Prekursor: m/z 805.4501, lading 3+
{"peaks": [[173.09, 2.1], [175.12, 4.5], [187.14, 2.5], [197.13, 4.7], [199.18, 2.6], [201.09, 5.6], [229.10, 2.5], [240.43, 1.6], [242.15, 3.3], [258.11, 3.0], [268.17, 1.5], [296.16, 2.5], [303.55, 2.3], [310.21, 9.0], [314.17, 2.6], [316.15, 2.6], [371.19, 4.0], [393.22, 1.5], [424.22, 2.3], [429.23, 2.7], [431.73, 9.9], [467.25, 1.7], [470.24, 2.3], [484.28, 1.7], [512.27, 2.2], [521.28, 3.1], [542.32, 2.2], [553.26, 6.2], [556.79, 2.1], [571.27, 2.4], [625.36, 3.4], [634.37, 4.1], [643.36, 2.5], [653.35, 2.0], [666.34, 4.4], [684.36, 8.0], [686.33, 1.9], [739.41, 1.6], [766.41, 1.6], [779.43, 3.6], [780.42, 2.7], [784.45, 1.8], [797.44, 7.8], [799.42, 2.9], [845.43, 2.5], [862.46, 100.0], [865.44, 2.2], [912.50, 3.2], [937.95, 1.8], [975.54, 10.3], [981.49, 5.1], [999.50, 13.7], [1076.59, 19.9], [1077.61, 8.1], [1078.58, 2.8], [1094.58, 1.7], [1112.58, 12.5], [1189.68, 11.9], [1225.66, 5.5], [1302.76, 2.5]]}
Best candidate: EALQELLSDIIITLPMLQFAR 99%
Mods: none
Molecular formula: C110H184N26O32S
Explained intensity: 81%
Backbone bonds with an ion: 15 of 20
From protein: Carboxylic ester hydrolase (CES3, F1MI11)
Residues: 409-429
Observed mass: 2413.328 Da
Residues the ladder does not order: E1-A2, Q4-E5, S8-D9, P15-M16, F19-A20
Annotated peaks: 173.09 is a2, 175.12 is y1, 201.09 is b2, 229.10 is internal PM, 242.15 is internal LQ, 258.11 is internal QE, 296.16 is b3-18, 314.17 is b3, 316.15 is internal LSD, 371.19 is internal LQE, 393.22 is y3, 424.22 is b4-18, 429.23 is internal LLSD, 431.73 is y7^2, 470.24 is internal PMLQ, 484.28 is internal LQEL, 521.28 is y4, 553.26 is b5-18, 571.27 is b5, 634.37 is y5, 643.36 is y11-17^2, 666.34 is b6-18, 684.36 is b6, 779.43 is b7-18, 780.42 is b7-17, 797.44 is b7, 845.43 is y7-17, 862.46 is y7, 975.54 is y8, 981.49 is b9-18, 999.50 is b9, 1076.59 is y9, 1094.58 is b10-18, 1112.58 is b10, 1189.68 is y10, 1225.66 is b11, 1302.76 is y11

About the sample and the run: The biological source of the sample is Bos taurus. Conditions of this sample: strain: German Holstein; material: kidney cortex and medulla; medium: total mixed ration, 15% crude protein. Enzyme: trypsin. Mass spectrometer: Q Exactive HF.